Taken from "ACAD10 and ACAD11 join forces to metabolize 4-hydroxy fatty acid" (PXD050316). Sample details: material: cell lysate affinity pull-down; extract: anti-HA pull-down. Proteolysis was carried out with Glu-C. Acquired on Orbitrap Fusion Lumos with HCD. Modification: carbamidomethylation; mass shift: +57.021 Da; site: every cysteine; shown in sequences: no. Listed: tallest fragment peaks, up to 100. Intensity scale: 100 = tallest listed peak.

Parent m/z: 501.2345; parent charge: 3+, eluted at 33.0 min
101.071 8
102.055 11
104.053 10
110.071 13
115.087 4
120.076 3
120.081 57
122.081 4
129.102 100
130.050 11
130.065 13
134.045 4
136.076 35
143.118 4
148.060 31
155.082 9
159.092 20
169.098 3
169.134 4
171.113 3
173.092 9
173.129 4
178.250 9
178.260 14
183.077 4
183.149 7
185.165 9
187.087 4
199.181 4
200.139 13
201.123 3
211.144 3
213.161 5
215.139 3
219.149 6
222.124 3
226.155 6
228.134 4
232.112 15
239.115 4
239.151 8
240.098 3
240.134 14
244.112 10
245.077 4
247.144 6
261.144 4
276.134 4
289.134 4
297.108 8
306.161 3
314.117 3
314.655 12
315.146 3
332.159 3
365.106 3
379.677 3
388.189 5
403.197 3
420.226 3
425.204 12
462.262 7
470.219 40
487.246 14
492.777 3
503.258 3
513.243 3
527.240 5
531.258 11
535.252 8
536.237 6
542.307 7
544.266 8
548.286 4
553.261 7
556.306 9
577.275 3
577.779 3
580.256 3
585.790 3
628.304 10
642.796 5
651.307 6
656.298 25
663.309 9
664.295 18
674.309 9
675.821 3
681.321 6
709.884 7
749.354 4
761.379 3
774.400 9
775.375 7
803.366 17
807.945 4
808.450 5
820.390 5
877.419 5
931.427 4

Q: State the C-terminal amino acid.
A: D = aspartate.

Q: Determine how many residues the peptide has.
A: The peptide has 11 residues.

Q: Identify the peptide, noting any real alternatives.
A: EAMRWFQQKYD (99%)

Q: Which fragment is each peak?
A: 101.071 [imm Q]; 102.055 [a1]; 104.053 [imm M]; 120.081 [imm F]; 134.045 [y1]; 136.076 [imm Y]; 159.092 [imm W]; 173.092 [a2]; 183.077 [b2-H2O]; 297.108 [y2]; 314.117 [b3-H2O]; 332.159 [y5-H2O++]; 420.226 [int QKY]; 425.204 [y3]; 470.219 [b4-H2O]; 535.252 [y4-H2O]; 536.237 [y4-NH3]; 548.286 [int QQKY]; 553.261 [y4]; 577.275 [y8-NH3++]; 577.779 [y8-NH3++ iso1]; 585.790 [y8++]; 642.796 [y9-NH3++]; 651.307 [y9++]; 656.298 [b5-H2O]; 663.309 [y5-H2O]; 664.295 [y5-NH3]; 674.309 [b5]; 675.821 [b10-H2O++]; 681.321 [y5]; 803.366 [b6-H2O]; 931.427 [b7-H2O]

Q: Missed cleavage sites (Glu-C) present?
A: 1 in total, after E1.

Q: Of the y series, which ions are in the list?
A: y1, y2, y3, y4, y5, y8 and y9.

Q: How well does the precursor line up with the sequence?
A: A theoretical m/z of 501.2346 puts the error at -0.2 ppm.